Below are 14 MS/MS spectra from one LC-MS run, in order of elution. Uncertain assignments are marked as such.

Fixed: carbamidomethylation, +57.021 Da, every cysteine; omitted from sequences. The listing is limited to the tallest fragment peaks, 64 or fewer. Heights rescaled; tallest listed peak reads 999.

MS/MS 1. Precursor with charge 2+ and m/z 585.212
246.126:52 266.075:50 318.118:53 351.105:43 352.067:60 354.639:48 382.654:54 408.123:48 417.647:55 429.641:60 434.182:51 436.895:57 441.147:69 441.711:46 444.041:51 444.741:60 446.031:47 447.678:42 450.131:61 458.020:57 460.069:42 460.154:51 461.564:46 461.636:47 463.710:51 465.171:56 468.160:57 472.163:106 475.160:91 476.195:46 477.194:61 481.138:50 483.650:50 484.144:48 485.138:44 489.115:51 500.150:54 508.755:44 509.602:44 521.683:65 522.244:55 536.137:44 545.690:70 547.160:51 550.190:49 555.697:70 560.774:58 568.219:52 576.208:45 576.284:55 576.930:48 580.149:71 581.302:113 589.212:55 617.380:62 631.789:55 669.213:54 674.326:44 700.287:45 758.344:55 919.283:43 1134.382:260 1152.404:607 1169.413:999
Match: unassigned

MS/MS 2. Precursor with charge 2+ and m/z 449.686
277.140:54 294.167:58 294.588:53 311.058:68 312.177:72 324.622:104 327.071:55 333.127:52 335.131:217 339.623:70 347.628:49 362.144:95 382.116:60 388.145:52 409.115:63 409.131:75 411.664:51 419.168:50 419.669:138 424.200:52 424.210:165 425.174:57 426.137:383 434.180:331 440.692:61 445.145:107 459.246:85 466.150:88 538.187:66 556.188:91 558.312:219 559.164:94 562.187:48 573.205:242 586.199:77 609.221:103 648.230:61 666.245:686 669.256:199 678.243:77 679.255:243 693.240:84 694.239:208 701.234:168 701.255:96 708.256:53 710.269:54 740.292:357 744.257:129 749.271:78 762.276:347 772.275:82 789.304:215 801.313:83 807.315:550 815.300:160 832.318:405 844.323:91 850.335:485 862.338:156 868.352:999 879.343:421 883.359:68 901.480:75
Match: not identified

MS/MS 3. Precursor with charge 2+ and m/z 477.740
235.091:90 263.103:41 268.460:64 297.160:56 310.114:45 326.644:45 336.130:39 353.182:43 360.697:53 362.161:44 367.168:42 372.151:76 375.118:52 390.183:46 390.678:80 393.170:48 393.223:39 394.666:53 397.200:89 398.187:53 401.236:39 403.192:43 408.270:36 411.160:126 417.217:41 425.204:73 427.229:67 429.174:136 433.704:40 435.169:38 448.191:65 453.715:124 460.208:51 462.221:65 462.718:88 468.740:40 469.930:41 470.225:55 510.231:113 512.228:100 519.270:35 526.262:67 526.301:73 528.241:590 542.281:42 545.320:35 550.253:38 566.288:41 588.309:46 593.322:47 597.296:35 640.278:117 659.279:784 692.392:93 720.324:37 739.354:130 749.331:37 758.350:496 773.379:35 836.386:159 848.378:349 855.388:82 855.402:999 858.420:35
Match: not identified

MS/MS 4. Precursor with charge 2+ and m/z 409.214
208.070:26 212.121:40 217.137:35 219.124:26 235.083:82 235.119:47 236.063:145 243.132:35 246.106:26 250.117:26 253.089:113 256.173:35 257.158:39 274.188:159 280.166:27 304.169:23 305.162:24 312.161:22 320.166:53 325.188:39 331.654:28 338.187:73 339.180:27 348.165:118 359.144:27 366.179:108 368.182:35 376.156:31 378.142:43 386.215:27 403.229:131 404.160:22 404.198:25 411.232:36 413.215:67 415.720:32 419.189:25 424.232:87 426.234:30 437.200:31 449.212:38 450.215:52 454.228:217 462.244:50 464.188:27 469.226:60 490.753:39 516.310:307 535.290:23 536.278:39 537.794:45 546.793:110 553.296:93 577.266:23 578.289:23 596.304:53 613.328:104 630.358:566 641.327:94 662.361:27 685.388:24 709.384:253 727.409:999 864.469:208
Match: unknown
Seems to contain ions of: MLDHPNIEVR, charge 3, m/z 408.54; its peaks: y_2 274.188, y_3 403.229, y_4 516.310, y_5 630.358, y_6 727.409, y_7 864.469

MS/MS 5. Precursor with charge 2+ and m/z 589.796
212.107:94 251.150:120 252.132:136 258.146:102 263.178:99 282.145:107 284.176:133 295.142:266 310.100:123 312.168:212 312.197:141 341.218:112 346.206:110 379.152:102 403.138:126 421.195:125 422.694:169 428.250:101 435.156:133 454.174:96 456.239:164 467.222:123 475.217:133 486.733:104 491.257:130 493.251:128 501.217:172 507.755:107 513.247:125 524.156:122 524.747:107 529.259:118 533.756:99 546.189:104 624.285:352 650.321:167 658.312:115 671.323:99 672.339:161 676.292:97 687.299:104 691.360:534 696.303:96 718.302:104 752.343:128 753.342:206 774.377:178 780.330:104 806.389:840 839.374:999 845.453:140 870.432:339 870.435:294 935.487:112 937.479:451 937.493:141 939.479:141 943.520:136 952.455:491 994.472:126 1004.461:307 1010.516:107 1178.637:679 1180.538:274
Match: no peptide assigned

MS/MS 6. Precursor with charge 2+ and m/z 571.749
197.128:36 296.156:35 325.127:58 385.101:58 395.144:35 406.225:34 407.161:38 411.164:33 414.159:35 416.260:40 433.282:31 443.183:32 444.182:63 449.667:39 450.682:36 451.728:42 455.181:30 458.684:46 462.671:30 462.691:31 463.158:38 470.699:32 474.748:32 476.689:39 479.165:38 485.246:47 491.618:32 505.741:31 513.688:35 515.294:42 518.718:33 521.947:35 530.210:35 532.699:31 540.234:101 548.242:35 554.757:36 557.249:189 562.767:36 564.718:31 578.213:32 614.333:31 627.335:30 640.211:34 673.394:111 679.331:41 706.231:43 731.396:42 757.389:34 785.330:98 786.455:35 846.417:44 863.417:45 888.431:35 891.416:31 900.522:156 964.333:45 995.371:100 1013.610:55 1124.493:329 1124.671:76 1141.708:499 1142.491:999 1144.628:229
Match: unidentified

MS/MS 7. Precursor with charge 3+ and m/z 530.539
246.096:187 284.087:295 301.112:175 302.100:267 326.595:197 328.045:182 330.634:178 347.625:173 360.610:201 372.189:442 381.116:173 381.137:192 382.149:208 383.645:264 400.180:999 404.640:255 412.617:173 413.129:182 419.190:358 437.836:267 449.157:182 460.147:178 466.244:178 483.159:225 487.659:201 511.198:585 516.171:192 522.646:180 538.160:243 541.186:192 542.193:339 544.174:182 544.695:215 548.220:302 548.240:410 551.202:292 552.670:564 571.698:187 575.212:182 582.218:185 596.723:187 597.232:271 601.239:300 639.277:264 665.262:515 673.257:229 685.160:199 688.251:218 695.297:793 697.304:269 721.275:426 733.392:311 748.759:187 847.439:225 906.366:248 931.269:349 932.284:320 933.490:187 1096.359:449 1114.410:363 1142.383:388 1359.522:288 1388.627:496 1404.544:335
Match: unidentified

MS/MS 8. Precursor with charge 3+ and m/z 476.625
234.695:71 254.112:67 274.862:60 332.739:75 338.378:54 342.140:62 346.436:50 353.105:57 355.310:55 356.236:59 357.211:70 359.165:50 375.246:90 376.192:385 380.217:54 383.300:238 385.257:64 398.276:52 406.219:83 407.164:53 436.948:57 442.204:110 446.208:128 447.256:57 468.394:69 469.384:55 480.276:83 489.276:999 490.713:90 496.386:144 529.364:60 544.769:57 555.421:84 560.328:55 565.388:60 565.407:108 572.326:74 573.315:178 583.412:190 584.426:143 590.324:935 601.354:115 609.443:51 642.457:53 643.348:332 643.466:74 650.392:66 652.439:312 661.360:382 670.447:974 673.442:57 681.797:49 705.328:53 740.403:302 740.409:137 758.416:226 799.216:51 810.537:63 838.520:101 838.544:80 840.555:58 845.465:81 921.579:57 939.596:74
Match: unassigned

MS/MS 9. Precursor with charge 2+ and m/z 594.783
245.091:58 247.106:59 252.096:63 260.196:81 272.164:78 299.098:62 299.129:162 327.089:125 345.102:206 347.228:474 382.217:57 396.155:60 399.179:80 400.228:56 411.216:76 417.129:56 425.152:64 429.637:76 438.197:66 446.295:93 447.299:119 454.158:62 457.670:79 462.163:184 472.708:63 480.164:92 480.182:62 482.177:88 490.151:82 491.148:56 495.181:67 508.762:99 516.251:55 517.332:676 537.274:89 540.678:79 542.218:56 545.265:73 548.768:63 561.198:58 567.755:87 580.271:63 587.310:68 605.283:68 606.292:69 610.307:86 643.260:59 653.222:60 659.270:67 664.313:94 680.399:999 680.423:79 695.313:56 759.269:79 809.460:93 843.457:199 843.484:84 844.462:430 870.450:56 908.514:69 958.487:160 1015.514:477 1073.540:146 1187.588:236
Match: no reliable match

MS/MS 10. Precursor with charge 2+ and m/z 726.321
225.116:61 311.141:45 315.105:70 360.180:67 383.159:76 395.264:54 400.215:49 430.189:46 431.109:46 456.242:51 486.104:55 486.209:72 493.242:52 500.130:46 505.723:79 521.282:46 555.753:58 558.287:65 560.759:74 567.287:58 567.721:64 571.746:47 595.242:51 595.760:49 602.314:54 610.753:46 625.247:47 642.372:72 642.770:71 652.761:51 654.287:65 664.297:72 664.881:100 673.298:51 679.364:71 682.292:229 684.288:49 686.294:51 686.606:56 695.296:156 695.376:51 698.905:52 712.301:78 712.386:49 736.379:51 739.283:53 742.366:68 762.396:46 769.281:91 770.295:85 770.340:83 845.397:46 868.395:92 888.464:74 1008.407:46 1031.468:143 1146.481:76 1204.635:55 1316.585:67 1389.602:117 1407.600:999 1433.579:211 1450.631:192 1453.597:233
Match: none found

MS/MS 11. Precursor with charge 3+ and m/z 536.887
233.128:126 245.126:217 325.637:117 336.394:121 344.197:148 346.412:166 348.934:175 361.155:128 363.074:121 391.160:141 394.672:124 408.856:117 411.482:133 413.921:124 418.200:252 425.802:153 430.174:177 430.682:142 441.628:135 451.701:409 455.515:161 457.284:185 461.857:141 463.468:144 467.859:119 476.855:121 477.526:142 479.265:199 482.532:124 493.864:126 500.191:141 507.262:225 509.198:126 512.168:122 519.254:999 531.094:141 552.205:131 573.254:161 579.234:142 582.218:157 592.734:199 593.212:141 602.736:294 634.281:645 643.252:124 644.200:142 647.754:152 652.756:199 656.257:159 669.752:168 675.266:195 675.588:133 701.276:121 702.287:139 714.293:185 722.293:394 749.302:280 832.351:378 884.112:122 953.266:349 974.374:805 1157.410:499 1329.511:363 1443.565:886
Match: unidentified

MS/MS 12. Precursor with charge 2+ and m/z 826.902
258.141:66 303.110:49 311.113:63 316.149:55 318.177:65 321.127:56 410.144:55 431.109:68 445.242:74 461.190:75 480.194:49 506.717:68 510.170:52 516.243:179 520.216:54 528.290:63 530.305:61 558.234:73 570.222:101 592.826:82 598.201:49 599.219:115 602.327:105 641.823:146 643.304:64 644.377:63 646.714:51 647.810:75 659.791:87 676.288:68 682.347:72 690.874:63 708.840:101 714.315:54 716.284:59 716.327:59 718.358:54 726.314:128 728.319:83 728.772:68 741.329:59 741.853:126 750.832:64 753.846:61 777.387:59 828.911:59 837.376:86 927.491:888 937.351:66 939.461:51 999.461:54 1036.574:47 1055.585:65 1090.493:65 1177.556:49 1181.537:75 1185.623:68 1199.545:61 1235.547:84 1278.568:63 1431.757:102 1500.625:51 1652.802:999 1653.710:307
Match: not identified

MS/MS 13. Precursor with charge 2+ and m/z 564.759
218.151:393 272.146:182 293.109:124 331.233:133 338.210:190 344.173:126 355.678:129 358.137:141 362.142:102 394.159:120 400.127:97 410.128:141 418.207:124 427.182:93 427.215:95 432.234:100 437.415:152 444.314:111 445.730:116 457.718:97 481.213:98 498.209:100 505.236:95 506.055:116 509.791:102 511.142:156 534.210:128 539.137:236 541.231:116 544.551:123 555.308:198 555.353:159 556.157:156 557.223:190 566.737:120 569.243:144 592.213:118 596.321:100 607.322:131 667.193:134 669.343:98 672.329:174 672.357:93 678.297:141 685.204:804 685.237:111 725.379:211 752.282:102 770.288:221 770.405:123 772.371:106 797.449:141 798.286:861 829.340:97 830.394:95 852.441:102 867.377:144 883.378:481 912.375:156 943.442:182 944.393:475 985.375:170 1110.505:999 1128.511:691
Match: no peptide assigned

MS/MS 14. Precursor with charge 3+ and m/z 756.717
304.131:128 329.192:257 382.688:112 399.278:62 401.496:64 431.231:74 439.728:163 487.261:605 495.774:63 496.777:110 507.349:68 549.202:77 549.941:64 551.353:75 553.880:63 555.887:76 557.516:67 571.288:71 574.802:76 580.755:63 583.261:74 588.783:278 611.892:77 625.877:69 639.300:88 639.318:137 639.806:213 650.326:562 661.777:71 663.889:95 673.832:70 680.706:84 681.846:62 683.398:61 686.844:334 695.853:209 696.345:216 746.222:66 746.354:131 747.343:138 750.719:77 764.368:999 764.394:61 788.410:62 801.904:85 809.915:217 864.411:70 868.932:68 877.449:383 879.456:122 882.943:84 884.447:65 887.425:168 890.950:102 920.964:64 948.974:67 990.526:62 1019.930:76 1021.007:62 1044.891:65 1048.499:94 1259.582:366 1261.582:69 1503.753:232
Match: no confident match
Seems to contain ions of: VENALDKDYQTILNYGTPGR, charge 3, m/z 756.38; its peaks: y_3 329.192, y_5 487.261, y_6 650.326, y_7 764.368, y_8 877.449, b_9 1048.499

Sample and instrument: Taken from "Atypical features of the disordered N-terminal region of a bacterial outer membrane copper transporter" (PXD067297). Organism(s): Caulobacter vibrioides NA1000. Experimental condition: strain: NA1000; medium: PYE. The digestion used trypsin. Tandem mass spectra were obtained on timsTOF Pro.